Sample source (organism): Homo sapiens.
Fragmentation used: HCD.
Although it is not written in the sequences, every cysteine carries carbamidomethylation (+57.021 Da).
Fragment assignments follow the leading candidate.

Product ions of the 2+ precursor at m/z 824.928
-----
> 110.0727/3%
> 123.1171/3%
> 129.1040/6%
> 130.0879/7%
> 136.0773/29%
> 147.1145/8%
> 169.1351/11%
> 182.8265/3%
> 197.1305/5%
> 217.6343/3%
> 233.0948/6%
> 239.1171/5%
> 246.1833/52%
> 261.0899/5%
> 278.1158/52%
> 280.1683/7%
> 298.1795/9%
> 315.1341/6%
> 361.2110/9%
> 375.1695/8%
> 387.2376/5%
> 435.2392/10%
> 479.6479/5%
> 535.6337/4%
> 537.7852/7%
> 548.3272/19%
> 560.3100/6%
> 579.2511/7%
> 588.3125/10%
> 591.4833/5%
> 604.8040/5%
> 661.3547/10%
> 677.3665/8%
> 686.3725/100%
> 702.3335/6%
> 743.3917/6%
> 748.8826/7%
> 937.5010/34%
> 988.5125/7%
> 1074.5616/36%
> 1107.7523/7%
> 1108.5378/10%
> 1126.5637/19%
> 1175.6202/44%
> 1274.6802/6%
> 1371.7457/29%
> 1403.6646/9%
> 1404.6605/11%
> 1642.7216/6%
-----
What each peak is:
* 147.1145 = y1 +K
* 246.1833 = y2 +V
* 361.2110 = y3 +D
* 560.3100 = y5 +AQ
* 661.3547 = y6 +T
* 937.5010 = y8 +IY
* 1074.5616 = y9 +H
* 537.7852 = y9^2+
* 1175.6202 = y10 +T
* 588.3125 = y10^2+
* 1274.6802 = y11 +V
* 1371.7457 = y12 +P
* 686.3725 = y12^2+
* 743.3917 = y13^2+ +N
* 278.1158 = b2 +YN
* 375.1695 = b3 +P
* 988.5125 = b8
* 1403.6646 = b12
* 702.3335 = b12^2+
* 129.1040 = y1-H2O
* 130.0879 = y1-NH3
* 677.3665 = y12-H2O^2+
* 261.0899 = b2-NH3
* 169.1351 = int PV-CO
* 197.1305 = int PV
* 239.1171 = int TH
* 280.1683 = int PVT-H2O
* 298.1795 = int PVT
* 315.1341 = int AQD
* 435.2392 = int PVTH
* 548.3272 = int PVTHI
* 110.0727 = immonium H
* 136.0773 = immonium Y
* 1404.6605 = b12 isotope
Rank 1: YNPVTHIYTAQDVK
Confidence in the match: 0.99
Chemical formula: C75H113N19O23; Matched intensity: 86%; Bond coverage: 11 of 13; Protein: Beta-hexosaminidase subunit alpha (HEXA, P06865); Location: 227-240; Organism: Homo sapiens; Observed mass: 1647.841 Da